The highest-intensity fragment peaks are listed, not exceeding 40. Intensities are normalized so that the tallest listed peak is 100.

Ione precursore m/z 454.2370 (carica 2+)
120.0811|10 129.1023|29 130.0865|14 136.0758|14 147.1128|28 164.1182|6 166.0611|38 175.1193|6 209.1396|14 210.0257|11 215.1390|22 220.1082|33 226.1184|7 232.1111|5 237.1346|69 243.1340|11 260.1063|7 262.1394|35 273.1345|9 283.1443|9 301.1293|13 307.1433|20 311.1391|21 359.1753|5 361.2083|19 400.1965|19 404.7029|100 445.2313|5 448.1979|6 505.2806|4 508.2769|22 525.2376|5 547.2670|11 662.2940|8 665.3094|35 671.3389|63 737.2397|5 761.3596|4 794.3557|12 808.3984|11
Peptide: VHYFVDK [firm]
Mods: none; Chemical formula: C44H62N10O11; Monoisotopic mass: 906.4600 Da; Error: -0.6 ppm; Explained intensity: 69%; Backbone bonds with an ion: 6 of 6; Protein match: NADH-cytochrome b5 reductase 2 (MCR1, Q59M70); Observed mass: 906.459 Da
Fragment annotation:
mz,ion
120.0811,immonium F
129.1023,y1-H2O
130.0865,y1-NH3
136.0758,immonium Y
147.1128,y1
209.1396,a2
237.1346,b2
262.1394,y2
273.1345,internal HY-CO
283.1443,internal YF-CO
301.1293,internal HY
311.1391,internal YF
361.2083,y3
400.1965,b3
404.7029,y6^2
445.2313,p-H2O^2
448.1979,internal HYF
508.2769,y4
525.2376,internal YFVD
547.2670,b4
671.3389,y5
761.3596,b6
808.3984,y6

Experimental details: The sample analysed here came from Candida albicans. Conditions of this sample: strain: SC5314; material: biofilm-derived extracellular vesicles; medium: RPMI 1640 with HEPES; time: 48 h biofilm growth. The protease used was trypsin. Mass spectrometer: Q Exactive HF.